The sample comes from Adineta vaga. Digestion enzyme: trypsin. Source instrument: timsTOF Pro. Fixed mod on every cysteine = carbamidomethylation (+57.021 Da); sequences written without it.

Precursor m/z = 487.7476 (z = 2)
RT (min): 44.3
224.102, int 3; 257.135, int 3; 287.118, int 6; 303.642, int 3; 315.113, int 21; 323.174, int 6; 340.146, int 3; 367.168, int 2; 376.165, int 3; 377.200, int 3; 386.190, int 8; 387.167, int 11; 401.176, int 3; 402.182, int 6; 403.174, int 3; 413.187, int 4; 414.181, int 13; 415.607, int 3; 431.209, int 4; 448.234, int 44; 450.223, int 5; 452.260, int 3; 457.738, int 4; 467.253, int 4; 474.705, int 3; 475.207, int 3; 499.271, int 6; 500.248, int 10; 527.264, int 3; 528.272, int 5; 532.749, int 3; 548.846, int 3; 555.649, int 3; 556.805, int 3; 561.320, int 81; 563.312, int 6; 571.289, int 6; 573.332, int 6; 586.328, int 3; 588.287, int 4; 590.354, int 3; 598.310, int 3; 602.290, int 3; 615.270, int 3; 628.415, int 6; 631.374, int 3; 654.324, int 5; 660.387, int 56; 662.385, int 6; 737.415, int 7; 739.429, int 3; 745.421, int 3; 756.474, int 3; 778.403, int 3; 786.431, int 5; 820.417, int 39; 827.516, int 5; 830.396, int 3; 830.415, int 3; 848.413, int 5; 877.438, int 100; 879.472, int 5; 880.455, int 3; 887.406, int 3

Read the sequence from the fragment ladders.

Precursor record: m/z 487.7476 | charge 2+ | neutral mass 973.481 Da.

The y ladder begins at 19.018 (water plus a proton) and is read from the C-terminus:
y? 377.200: +358.182 = a stretch that the mass alone does not identify
y? 448.234: +71.034 = A
y? 561.320: +113.086 = L/I
y? 660.387: +99.067 = V
y? 820.417: +160.030 = C(+57.02)
y? 877.438: +57.021 = G
From the last y ion up to MH+: 97.05 = P

b-ion series, N-terminus onward, starting at 1.007 (a proton):
b? 315.113: +314.106 = a stretch that the mass alone does not identify
b? 414.181: +99.068 = V
b? 527.264: +113.083 = L/I
b? 598.310: +71.046 = A
Subtracting water and the last b ion from MH+: 358.17 = a stretch that the mass alone does not identify

Partial sequence: PGCVLA[gap 358.182]. Each L may be isoleucine.

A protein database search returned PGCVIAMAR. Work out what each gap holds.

358.182 = MAR (calculated 358.179)
Total: 973.484 Da calculated, 973.481 Da from the precursor.

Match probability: 99%
Peak labels:
287.118  a3
315.113  b3
377.200  y3
386.190  a4
414.181  b4
431.209  y4-NH3
448.234  y4
499.271  a5
527.264  b5
561.320  y5
598.310  b6
660.387  y6
820.417  y7
877.438  y8